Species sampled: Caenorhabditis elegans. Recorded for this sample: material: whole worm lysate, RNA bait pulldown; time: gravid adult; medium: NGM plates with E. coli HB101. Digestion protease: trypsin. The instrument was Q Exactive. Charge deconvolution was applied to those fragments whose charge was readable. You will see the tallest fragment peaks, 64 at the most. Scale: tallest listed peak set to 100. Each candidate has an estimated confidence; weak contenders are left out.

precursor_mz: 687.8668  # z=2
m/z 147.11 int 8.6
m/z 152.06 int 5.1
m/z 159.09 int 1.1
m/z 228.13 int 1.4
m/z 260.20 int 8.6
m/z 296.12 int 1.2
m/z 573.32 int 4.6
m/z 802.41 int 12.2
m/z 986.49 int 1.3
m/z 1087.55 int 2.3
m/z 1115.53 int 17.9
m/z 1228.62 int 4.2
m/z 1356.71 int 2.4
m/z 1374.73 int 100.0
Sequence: EEKKWTPSEIK
P(correct): 0.90
Molecular formula: C62H99N15O20
Calculated monoisotopic mass: 1373.7191 Da
Precursor mass error: -0.0 ppm
Bonds covered: 4 of 10
Source protein: snRNA-activating protein complex subunit 4 homolog (snpc-4, P91868)
Position in protein: 131-141
Measured neutral mass: 1373.719 Da
Residues the ladder does not order: E1-T6, P7-S8
Fragment matches: parent 1374.73 | b(9) 1115.53 | b(6) 802.41 | y(2) 260.20 | y(1) 147.11 | y(5) 573.32 | b(10) 1228.62 | b(8) 986.49 | immonium W 159.09